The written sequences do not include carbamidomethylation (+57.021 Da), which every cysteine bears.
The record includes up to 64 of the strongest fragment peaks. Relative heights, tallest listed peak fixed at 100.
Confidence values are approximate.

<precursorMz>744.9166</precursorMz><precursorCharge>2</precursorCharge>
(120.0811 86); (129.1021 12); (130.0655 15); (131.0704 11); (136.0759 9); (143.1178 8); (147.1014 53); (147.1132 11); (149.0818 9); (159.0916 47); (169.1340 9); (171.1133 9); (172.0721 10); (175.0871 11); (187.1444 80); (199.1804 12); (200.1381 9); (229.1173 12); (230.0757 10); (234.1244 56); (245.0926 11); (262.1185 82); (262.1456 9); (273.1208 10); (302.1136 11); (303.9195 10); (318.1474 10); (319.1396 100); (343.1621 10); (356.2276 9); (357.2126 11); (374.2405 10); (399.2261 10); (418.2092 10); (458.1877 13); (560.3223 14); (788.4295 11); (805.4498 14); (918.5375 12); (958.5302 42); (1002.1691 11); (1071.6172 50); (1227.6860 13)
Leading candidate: NFGVLGLDLWQVK (confidence 0.99)
Mods: none
Theoretical neutral mass: 1487.8136 Da
Bond coverage: 8 of 12
Organism: Homo sapiens
Precursor neutral mass: 1487.819 Da
Peptide ends: one end was not made by the enzyme
Peaks accounted for:
mz,ion
147.1132,y1 +K
374.2405,y3 +QV
560.3223,y4 +W
788.4295,y6 +DL
958.5302,y8 +GL
1071.6172,y9 +L
262.1185,b2 +NF
319.1396,b3 +G
418.2092,b4 +V
129.1021,y1-H2O
356.2276,y3-H2O
357.2126,y3-NH3
245.0926,b2-NH3
302.1136,b3-NH3
234.1244,a2
143.1178,internal-LG-CO
171.1133,internal-LG
229.1173,internal-LD
399.2261,internal-LGLD
120.0811,F immonium
159.0916,W immonium

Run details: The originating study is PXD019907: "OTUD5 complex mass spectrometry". The sample originates from Homo sapiens. Experimental condition: strain: Hep3B; material: nuclear extract; genotype: stable Flag-OTUD5 overexpression; treatment: bait: Flag-OTUD5; medium: DMEM with 10% FBS; extract: anti-Flag M2 immunoprecipitation. enzyme=trypsin. Fragmentation by HCD; spectra measured on Q Exactive HF.